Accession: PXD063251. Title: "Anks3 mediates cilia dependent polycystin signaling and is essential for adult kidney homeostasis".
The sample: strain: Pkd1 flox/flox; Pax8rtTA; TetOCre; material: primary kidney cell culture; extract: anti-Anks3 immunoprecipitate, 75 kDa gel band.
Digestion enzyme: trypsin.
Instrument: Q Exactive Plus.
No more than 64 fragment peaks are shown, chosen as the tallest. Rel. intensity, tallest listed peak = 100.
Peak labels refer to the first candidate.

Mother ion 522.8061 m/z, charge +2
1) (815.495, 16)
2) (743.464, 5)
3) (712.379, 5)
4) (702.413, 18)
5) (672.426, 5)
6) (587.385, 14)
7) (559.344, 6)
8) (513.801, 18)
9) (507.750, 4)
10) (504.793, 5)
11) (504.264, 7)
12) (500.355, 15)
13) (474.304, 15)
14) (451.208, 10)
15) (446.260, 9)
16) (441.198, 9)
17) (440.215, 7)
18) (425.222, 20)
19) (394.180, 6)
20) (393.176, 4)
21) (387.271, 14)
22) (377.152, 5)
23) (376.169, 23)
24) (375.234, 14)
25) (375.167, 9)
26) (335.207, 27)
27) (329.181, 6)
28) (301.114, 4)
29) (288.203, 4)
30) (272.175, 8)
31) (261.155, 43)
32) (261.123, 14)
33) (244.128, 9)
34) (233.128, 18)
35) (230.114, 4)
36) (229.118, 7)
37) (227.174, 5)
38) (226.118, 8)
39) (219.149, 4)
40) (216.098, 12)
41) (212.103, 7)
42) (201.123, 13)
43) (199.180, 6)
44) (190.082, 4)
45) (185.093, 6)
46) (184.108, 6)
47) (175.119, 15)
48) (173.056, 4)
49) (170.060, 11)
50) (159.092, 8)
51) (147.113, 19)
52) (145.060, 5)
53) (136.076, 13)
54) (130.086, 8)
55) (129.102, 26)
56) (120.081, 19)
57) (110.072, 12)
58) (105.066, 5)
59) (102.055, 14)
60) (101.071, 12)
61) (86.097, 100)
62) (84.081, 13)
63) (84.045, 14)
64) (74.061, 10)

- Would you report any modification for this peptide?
  Negative.

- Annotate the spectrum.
  y1 +R (175.12) | y3 +LS (375.23) | y4 +V (474.30) | y5 +L (587.39) | y6 +D (702.41) | y7 +L (815.50) | b2 +QT (230.11) | b2-H2O (212.10) | b4-H2O (440.22) | b4-NH3 (441.20) | a1 (101.07) | precursor-H2O^2 (513.80) | imm. T (74.06) | imm. Q-NH3 (84.05) | imm. L/I (86.10)

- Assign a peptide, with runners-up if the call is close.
  QTLDLVLSR (confidence 0.99)

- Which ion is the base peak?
  The annotation at m/z 86.097 is imm. L/I, which stands for the immonium ion of leucine or isoleucine.

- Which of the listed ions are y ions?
  y1, y3, y4, y5, y6 and y7.

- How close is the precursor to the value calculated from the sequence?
  The calculated value is m/z 522.8060, and the resulting error is +0.1 ppm.

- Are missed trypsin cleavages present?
  No site was missed.